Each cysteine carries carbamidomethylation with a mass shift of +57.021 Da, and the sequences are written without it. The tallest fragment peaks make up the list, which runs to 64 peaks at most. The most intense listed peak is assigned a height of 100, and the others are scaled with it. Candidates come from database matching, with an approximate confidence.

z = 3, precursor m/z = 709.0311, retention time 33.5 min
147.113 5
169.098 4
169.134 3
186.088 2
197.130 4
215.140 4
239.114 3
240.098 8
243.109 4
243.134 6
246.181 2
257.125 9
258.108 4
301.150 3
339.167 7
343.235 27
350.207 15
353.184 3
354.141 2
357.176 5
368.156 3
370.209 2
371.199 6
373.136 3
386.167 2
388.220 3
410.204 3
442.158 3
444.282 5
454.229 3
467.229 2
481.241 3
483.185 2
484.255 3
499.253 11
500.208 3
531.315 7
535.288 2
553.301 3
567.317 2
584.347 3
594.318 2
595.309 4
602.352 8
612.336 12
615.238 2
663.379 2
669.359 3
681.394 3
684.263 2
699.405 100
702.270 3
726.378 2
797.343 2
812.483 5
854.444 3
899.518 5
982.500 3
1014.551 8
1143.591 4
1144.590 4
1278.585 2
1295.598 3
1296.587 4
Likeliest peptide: LEQQLGGQQEDSIPASTPVK
Estimated confidence: 0.99
Modifications: none | Calculated mass: 2124.0699 Da | Explained intensity: 83% | Backbone bonds with an ion: 17 of 19 | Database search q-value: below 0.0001 | Precursor neutral mass: 2124.071 Da | Stretches of unproven order: L1-E2
Matched peaks: [(699.405, "y7"), (343.235, "y3"), (350.207, "y7++"), (612.336, "b5"), (499.253, "b4"), (257.125, "internal-QQ"), (1014.551, "y10"), (240.098, "internal-EQ-H2O"), (602.352, "y6"), (531.315, "y5"), (243.134, "b2"), (899.518, "y9"), (147.113, "y1"), (357.176, "internal-PAST"), (444.282, "y4"), (812.483, "y8"), (215.140, "a2"), (243.109, "internal-GGQ"), (595.309, "b5-NH3"), (197.130, "internal-PV"), (1144.590, "y11 13C"), (258.108, "internal-EQ"), (1143.591, "y11"), (169.098, "internal-PA"), (584.347, "y6-H2O"), (169.134, "internal-PV-CO"), (353.184, "b3-H2O"), (669.359, "b6"), (368.156, "internal-EQQ-H2O"), (854.444, "b8"), (553.301, "internal-PASTPV"), (681.394, "y7-H2O"), (1295.598, "b12-H2O"), (982.500, "b9"), (481.241, "b4-H2O"), (373.136, "internal-QED"), (454.229, "internal-PASTP"), (370.209, "internal-QQL"), (186.088, "internal-GQ"), (726.378, "b7"), (386.167, "internal-EQQ"), (246.181, "y2")]

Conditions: The sample was taken from Fusarium graminearum. Conditions of this sample: extract: stress granule-enriched fraction. Proteolysis: trypsin. The mass spectrometer used for acquisition was Q Exactive.